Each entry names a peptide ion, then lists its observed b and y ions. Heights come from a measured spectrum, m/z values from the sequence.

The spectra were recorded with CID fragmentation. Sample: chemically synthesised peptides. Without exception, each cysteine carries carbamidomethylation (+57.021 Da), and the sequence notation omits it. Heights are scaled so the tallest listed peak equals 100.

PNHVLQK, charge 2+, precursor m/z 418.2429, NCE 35
147.113,"23" (y1)
212.103,"37" (b2)
275.171,"12" (y2)
281.161,"2" (b5++)
312.695,"31" (y5++)
345.190,"7" (b6++)
349.162,"21" (b3)
369.716,"46" (y6++)
388.255,"39" (y3)
448.230,"28" (b4)
487.324,"42" (y4)
561.314,"30" (b5)
624.383,"100" (y5)
689.373,"46" (b6)
738.426,"22" (y6)

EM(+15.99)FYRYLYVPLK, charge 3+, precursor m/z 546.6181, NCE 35
260.197,"6" (y2)
277.085,"1" (b2)
310.194,"7" (y5++)
357.250,"14" (y3)
366.736,"4" (y6++)
372.163,"5" (b5++)
448.268,"3" (y7++)
453.694,"3" (b6++)
456.318,"15" (y4)
510.236,"7" (b7++)
526.319,"33" (y8++)
591.768,"2" (b8++)
607.850,"34" (y9++)
619.381,"100" (y5)
641.302,"1" (b9++)
681.384,"56" (y10++)
732.465,"15" (y6)
895.529,"4" (y7)

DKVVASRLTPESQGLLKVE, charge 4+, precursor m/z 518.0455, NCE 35
148.060,"1" (y1)
244.129,"2" (b2)
247.129,"2" (y2)
301.200,"2" (y5++)
329.710,"5" (y6++)
343.198,"1" (b3)
375.224,"5" (y3)
393.740,"4" (y7++)
399.559,"3" (b11+++)
428.570,"9" (b12+++)
435.264,"1" (b8++)
437.256,"3" (y8++)
442.266,"2" (b4)
471.256,"4" (b13+++)
485.788,"10" (b9++)
488.308,"23" (y4)
490.616,"24" (y13+++)
501.777,"3" (y9++)
527.958,"8" (b15+++)
550.303,"2" (y10++)
565.653,"4" (b16+++)
576.328,"1" (y16+++)
598.835,"15" (b11++)
600.335,"6" (b6)
601.392,"11" (y5)
608.351,"8" (b17+++)
609.351,"3" (y17+++)
641.374,"100" (b18+++)
652.049,"2" (y18+++)
658.413,"24" (y6)
706.381,"12" (b13++)
734.891,"19" (b14++)
735.420,"22" (y13++)
791.433,"7" (b15++)
847.975,"6" (b16++)

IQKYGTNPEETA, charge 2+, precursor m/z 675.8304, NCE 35
242.150,"22" (b2)
320.145,"4" (y3)
370.245,"9" (b3)
449.188,"2" (y4)
516.261,"9" (b9++)
533.308,"17" (b4)
546.241,"100" (y5)
555.259,"2" (y10++)
580.783,"20" (b10++)
590.330,"8" (b5)
619.288,"27" (y11++)
631.307,"56" (b11++)
660.284,"15" (y6)
691.377,"17" (b6)
761.331,"6" (y7)
805.420,"83" (b7)
818.353,"12" (y8)
902.473,"3" (b8)
981.416,"49" (y9)
1031.516,"15" (b9)
1109.511,"82" (y10)
1160.558,"25" (b10)

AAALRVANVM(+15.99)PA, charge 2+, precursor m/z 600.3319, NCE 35
187.108,"20" (y2)
334.143,"30" (y3)
384.230,"2" (b8++)
433.212,"4" (y4)
433.764,"4" (b9++)
483.304,"11" (b5)
493.776,"3" (y9++)
507.282,"24" (b10++)
529.295,"3" (y10++)
547.254,"22" (y5)
555.808,"5" (b11++)
564.813,"2" (y11++)
582.372,"13" (b6)
618.292,"3" (y6)
653.409,"30" (b7)
717.360,"3" (y7)
767.452,"10" (b8)
866.521,"59" (b9)
873.461,"2" (y8)
1013.556,"100" (b10)

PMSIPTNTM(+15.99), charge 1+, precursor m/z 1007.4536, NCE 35
381.144,"2" (y3)
429.217,"1" (b4)
579.244,"100" (y5)
692.328,"6" (y6)
741.360,"5" (b7)
779.360,"3" (y7)
842.408,"7" (b8)